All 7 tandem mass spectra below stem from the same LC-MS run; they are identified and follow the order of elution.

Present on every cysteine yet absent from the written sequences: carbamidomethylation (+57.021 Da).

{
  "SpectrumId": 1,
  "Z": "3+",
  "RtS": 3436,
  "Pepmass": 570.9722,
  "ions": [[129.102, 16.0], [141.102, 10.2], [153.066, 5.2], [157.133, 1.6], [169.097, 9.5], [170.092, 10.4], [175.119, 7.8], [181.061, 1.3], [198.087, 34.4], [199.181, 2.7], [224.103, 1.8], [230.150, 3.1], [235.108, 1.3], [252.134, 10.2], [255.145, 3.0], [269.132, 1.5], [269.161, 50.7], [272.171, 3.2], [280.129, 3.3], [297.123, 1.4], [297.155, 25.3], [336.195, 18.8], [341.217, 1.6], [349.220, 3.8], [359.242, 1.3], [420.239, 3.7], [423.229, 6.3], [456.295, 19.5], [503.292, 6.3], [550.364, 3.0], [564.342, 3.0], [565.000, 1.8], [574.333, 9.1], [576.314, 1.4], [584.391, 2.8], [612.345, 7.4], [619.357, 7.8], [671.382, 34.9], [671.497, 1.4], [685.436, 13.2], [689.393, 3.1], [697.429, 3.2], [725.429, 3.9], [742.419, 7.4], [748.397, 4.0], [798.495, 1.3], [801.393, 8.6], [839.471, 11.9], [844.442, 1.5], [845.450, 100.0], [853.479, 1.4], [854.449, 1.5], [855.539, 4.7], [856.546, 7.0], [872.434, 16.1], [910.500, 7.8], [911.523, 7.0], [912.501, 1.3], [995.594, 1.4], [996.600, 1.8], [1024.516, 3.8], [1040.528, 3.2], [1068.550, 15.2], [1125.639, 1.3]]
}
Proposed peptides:
#1 KVTEIDDAPAPAQLSR | good
Molecular formula: C73H123N21O26; Precursor error: -0.0 ppm; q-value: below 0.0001; Source protein: Casein kinase substrate phosphoprotein PP28 domain-containing protein (NEMVEDRAFT_v1g237021, A7S8B5); Observed mass: 1709.895 Da; Residues the ladder does not order: K1-D7, Q13-S15
Ions assigned: 175.12 y1; 297.16 int PAQ; 336.20 y6^2; 420.24 y8^2; 503.29 y4; 574.33 y5; 671.38 y6; 742.42 y7; 801.39 b7; 839.47 y8; 844.44 a8; 872.43 b8; 910.50 y9; 1040.53 b10

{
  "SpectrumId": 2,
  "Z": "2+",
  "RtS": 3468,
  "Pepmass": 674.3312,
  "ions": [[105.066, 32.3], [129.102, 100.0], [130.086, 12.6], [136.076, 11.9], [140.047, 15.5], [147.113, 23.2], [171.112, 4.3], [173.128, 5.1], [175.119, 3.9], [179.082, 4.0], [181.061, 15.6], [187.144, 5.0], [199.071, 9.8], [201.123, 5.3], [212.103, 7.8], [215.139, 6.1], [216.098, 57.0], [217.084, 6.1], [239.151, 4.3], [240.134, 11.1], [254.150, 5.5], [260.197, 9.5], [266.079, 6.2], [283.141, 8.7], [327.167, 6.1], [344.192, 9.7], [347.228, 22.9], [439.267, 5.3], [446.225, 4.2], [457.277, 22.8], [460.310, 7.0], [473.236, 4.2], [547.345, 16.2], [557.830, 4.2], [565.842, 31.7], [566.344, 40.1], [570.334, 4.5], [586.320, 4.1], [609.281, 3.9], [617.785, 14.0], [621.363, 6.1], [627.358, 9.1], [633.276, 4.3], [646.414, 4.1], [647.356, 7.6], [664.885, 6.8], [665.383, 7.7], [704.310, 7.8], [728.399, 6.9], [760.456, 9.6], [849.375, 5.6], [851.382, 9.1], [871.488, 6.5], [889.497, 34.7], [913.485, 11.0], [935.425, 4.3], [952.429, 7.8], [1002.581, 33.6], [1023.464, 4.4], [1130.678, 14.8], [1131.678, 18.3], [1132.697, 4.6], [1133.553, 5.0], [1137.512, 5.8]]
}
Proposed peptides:
#1 IPNATFASNPCR | good
Molecular formula: C57H90N18O18S; Precursor error: +5.7 ppm; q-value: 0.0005; Source protein: DNA polymerase epsilon subunit (NEMVEDRAFT_v1g108175, A7S7Y2); Observed mass: 1346.648 Da; Residues the ladder does not order: S8-C11
Ions assigned: 175.12 y1; 617.79 y11^2; 633.28 y5; 704.31 y6; 851.38 y7; 952.43 y8; 1023.46 y9; 1137.51 y10

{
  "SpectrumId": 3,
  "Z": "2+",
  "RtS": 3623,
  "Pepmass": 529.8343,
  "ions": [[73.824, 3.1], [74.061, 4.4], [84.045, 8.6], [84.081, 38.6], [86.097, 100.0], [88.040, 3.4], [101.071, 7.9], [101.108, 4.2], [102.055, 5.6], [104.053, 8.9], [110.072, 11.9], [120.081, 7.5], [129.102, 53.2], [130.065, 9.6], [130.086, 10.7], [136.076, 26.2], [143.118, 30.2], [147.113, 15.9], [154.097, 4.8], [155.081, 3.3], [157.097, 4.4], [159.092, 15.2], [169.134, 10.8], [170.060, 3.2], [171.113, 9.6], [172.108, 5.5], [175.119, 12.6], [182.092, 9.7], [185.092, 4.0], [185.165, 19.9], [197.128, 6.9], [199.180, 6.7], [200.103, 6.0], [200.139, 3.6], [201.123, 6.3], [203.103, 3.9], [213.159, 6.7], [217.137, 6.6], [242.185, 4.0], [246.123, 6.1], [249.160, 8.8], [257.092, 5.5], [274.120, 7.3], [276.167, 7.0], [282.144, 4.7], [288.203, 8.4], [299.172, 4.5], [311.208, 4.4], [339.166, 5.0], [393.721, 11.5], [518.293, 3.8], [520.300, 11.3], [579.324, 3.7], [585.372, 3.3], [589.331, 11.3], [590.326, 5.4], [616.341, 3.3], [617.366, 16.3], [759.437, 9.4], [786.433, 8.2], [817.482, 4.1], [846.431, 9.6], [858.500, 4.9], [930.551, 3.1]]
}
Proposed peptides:
#1 KLTVPPLYK | firm
Molecular formula: C52H87N11O12; Precursor error: +0.5 ppm; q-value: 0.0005; Source protein: 60S ribosomal protein L18a (NEMVEDRAFT_v1g163400, A7RW50); Observed mass: 1057.654 Da; Residues the ladder does not order: K1-L2, T3-V4, P5-Y8
Ions assigned: 74.06 imm. T; 84.08 imm. K-NH3; 86.10 imm. L/I; 101.11 a1; 129.10 y1-H2O; 130.09 y1-NH3; 136.08 imm. Y; 147.11 y1; 242.19 b2; 617.37 y5; 817.48 y7

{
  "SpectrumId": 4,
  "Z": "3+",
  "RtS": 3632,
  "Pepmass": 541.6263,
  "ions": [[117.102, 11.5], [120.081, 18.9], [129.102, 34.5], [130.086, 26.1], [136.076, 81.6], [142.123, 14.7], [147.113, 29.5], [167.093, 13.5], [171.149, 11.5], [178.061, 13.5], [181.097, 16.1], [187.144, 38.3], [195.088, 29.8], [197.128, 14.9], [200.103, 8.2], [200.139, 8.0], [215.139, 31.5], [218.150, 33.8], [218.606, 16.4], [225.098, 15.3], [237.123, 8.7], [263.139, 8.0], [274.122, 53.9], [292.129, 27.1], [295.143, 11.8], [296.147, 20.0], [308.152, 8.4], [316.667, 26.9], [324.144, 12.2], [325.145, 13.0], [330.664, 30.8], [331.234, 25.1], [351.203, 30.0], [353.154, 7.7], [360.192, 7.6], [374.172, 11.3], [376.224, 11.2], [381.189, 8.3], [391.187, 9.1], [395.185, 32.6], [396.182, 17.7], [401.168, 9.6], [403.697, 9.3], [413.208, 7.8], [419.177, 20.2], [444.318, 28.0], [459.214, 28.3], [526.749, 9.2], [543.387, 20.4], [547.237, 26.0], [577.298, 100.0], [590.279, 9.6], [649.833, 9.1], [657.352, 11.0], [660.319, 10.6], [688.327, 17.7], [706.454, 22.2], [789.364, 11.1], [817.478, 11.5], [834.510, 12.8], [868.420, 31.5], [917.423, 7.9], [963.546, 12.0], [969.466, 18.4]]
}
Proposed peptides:
#1 GHSHQLEQYVLLAK | firm
Molecular formula: C73H115N21O21; Precursor error: -0.4 ppm; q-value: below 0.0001; Source protein: PCI domain-containing protein (NEMVEDRAFT_v1g244366, A7SCT7); Observed mass: 1621.857 Da; Residues the ladder does not order: G1-H2, S3-H4
Ions assigned: 129.10 y1-H2O; 130.09 y1-NH3; 136.08 imm. Y; 147.11 y1; 167.09 a2; 195.09 b2; 200.14 y2-H2O; 218.15 y2; 225.10 int HS; 263.14 int YV; 274.12 b5^2; 292.13 int QY; 330.66 b6^2; 331.23 y3; 353.15 int SHQ; 376.22 int YVL; 395.19 b7^2; 401.17 b4-H2O; 419.18 b4; 444.32 y4; 459.21 b8^2; 543.39 y5; 547.24 b5; 590.28 b10^2; 660.32 b6; 706.45 y6; 789.36 b7; 817.48 y7-NH3; 834.51 y7; 917.42 b8; 963.55 y8

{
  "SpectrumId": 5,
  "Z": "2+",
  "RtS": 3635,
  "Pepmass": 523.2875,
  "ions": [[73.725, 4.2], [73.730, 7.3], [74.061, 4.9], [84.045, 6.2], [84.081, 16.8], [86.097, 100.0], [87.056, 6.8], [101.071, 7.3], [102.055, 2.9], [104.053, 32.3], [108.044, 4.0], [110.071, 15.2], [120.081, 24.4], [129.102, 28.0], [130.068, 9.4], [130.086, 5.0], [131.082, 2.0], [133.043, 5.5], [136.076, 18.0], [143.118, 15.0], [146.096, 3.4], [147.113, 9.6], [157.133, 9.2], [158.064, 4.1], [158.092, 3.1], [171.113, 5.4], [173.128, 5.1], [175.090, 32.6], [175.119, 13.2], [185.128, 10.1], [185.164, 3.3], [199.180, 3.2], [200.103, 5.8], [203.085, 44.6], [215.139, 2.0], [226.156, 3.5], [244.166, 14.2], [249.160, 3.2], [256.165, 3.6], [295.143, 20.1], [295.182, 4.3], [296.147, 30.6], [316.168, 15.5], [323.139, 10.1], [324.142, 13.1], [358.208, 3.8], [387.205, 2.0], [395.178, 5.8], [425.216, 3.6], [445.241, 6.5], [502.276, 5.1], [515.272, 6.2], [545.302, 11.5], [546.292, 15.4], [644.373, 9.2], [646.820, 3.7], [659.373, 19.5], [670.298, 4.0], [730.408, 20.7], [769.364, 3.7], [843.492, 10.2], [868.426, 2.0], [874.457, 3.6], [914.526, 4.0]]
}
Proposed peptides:
#1 MALALTSNPK | firm
Molecular formula: C45H80N12O14S; Precursor error: -3.2 ppm; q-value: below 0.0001; Source protein: Uncharacterized protein (NEMVEDRAFT_v1g81245, A7RHG5); Observed mass: 1044.560 Da; Residues the ladder does not order: none
Ions assigned: 74.06 imm. T; 84.08 imm. K-NH3; 86.10 imm. L/I; 87.06 imm. N; 104.05 imm. M; 129.10 y1-H2O; 130.09 y1-NH3; 147.11 y1; 157.13 int AL-CO; 175.09 a2; 185.13 int AL; 203.09 b2; 215.14 int LT; 226.16 y2-H2O; 244.17 y2; 256.17 int ALA; 316.17 b3; 358.21 y3; 387.21 b4; 445.24 y4; 546.29 y5; 659.37 y6; 730.41 y7; 843.49 y8; 914.53 y9

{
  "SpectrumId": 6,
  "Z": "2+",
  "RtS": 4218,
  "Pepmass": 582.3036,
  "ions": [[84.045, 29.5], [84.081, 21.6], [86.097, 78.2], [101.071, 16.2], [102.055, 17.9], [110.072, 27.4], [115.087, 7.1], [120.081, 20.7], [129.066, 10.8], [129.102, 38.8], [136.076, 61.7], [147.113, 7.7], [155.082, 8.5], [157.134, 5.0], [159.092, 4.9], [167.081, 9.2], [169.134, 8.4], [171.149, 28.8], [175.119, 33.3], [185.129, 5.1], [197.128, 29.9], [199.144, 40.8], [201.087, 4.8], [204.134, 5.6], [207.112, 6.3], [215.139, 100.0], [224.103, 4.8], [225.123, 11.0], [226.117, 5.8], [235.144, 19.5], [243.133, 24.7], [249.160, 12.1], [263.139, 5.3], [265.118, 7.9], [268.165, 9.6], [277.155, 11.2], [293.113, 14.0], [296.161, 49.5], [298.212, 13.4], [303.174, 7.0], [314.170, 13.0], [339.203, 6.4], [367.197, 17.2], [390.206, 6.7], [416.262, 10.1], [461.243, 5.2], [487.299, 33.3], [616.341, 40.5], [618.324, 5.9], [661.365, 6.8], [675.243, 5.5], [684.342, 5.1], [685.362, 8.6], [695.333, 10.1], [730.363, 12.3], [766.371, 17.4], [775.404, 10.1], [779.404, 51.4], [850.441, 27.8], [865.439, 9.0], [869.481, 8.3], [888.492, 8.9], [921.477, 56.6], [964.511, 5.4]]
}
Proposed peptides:
#1 EIAAYEALQR | firm
Molecular formula: C51H82N14O17; Precursor error: -4.8 ppm; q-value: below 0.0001; Source protein: ethanolamine-phosphate cytidylyltransferase (NEMVEDRAFT_v1g175500, A7SY83); Observed mass: 1162.593 Da; Residues the ladder does not order: E1-I2
Ions assigned: 84.05 imm. E-H2O; 86.10 imm. L/I; 101.07 imm. Q; 102.06 a1; 136.08 imm. Y; 157.13 int IA-CO; 175.12 y1; 185.13 int IA; 201.09 int EA; 215.14 a2; 225.12 b2-H2O; 243.13 b2; 265.12 int YE-CO; 293.11 int YE; 296.16 b3-H2O; 303.17 y2; 314.17 b3; 367.20 b4-H2O; 390.21 y6^2; 416.26 y3; 461.24 y8^2; 487.30 y4; 616.34 y5; 779.40 y6; 850.44 y7; 921.48 y8

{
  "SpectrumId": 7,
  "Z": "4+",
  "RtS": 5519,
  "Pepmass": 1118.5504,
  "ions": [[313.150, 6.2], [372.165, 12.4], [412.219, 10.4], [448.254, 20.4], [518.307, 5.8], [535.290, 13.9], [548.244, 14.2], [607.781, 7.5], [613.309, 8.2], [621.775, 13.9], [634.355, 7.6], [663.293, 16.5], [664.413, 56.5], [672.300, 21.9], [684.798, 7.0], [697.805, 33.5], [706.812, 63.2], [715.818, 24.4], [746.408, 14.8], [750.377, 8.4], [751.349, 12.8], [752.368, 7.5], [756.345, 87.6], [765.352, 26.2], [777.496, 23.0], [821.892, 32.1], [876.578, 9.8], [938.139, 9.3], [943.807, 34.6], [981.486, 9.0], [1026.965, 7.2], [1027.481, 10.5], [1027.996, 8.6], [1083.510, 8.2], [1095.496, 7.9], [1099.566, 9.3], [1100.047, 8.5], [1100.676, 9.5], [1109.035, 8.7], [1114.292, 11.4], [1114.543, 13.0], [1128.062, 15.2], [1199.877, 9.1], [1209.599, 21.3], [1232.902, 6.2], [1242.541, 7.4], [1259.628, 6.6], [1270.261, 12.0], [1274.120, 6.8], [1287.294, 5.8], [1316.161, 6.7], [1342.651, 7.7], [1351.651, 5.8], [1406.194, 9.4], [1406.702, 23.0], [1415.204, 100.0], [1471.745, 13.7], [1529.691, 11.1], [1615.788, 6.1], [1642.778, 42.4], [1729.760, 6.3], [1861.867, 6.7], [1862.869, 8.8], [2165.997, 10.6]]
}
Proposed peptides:
#1 AYHIQHGCQFTSVIPTNVYGPHDNYNLEDSHVIPGLIHK | good
Molecular formula: C201H296N56O59S; Precursor error: +2.7 ppm; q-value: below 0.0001; Source protein: GDP-L-fucose synthase (NEMVEDRAFT_v1g124032, A7SMS4); Observed mass: 4470.172 Da; Residues the ladder does not order: A1-H3, I4-Q5, G7-Q9, P15-T16, N17-V18, P21-D29, P34-K39
Ions assigned: 313.15 int PTN; 372.17 b3; 412.22 int PTNV; 518.31 int PGLIH; 548.24 b9^2; 613.31 b5; 621.78 b10^2; 663.29 b11-H2O^2; 664.41 y6; 672.30 b11^2; 706.81 b12-H2O^2; 715.82 b12^2; 750.38 b6; 752.37 y20^3; 756.35 b13-H2O^2; 765.35 b13^2; 777.50 y7; 821.89 b14^2; 876.58 y8; 943.81 y25^3; 981.49 y26^3; 1027.48 b18^2; 1095.50 b9; 1099.57 y19^2; 1100.05 b19-H2O^2; 1100.68 y10; 1109.04 b19^2; 1114.29 parent-NH3^4; 1114.54 parent-NH3^4+i; 1128.06 y20^2; 1209.60 y21^2; 1242.54 b10; 1316.16 y23^2; 1406.19 y25-H2O^2; 1406.70 y25-NH3^2; 1415.20 y25^2; 1471.75 y26^2; 1529.69 b13; 1642.78 b14; 1729.76 b30^2

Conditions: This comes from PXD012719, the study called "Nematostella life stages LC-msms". The sample was prepared from Nematostella vectensis. enzyme=trypsin. Instrument = Q Exactive; fragmentation = HCD.